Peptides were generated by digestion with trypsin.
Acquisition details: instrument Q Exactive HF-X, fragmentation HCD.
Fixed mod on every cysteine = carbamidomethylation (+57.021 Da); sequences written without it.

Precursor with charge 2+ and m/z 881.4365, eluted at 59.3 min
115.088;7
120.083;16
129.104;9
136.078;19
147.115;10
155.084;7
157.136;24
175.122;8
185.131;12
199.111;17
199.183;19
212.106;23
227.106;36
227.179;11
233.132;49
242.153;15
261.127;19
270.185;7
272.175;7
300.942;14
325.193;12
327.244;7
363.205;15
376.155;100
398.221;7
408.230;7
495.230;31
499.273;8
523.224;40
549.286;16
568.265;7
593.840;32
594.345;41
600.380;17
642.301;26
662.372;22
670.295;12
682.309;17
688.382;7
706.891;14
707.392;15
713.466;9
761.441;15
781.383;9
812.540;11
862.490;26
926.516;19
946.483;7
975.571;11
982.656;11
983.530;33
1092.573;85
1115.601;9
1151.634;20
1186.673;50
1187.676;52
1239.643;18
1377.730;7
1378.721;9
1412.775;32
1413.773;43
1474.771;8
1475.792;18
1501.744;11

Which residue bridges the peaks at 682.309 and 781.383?
Observed 99.074, residue mass 99.068, matched to valine (V).

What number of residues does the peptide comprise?
Peptide length = 14 residues.

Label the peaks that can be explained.
147.115 y1 +K, 568.265 y4 +YEE, 682.309 y5 +N, 781.383 y6 +V, 1092.573 y9 +PLT, 1239.643 y10 +F, 1501.744 y12 +DF, 261.127 b2 +PY, 376.155 b3 +D, 523.224 b4 +F, 670.295 b5 +F, 129.104 y1-18, 233.132 a2, 495.230 a4, 642.301 a5, 120.083 imm F, 136.078 imm Y

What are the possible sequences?
PYDFFPLTVNYEEK
Est. probability: 99%

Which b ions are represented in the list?
b2, b3, b4 and b5.

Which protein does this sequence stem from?
Polyribonucleotide nucleotidyltransferase (pnp, A0A1D2KHP7, Brochothrix thermosphacta), residues 52 to 65.

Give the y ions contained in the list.
y1, y4, y5, y6, y9, y10 and y12.

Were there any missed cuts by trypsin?
Count: 0.